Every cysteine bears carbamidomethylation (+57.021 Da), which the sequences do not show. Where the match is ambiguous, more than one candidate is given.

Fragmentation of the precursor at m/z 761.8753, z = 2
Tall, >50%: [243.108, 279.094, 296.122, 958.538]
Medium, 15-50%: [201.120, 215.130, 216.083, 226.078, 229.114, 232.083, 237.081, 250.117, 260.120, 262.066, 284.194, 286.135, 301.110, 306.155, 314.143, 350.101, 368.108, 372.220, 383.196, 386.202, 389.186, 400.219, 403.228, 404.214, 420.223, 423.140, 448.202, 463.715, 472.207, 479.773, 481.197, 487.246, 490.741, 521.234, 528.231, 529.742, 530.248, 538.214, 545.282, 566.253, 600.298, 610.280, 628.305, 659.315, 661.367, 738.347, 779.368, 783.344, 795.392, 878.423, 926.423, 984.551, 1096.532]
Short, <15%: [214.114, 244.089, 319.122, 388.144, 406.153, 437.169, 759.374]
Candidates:
1. NQAGTGVSQTLGINY 90%
Modified residues: none | Chemical formula: C64H103N19O24 | Share of listed intensity explained: 27% | Cleavages seen: 5 of 14 | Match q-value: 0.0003 | Protein match: Uncharacterized protein gp29 (gp29, A9J7B2) | Species: Pseudomonas phage | Order taken from the database: N1-Q2, G4-T5, G6-V7, S8-I13, N14-Y15
Fragment matches:
| m/z | ion |
|---|---|
| 296.122 | y2 |
| 243.108 | b2 |
| 279.094 | y2-NH3 |
| 610.280 | b7-H2O |
| 284.194 | int LGI |
| 878.423 | y8-NH3 |
| 628.305 | b7 |
| 1096.532 | b12-H2O |
| 472.207 | b5 |
| 926.423 | b10-H2O |
| 314.143 | b3 |
| 226.078 | b2-NH3 |
| 400.219 | int QTLG |

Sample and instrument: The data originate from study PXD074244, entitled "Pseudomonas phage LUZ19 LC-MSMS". Organism of origin: Pseudomonas phage LUZ19. The digesting enzyme was trypsin. The peptides were measured on impact II.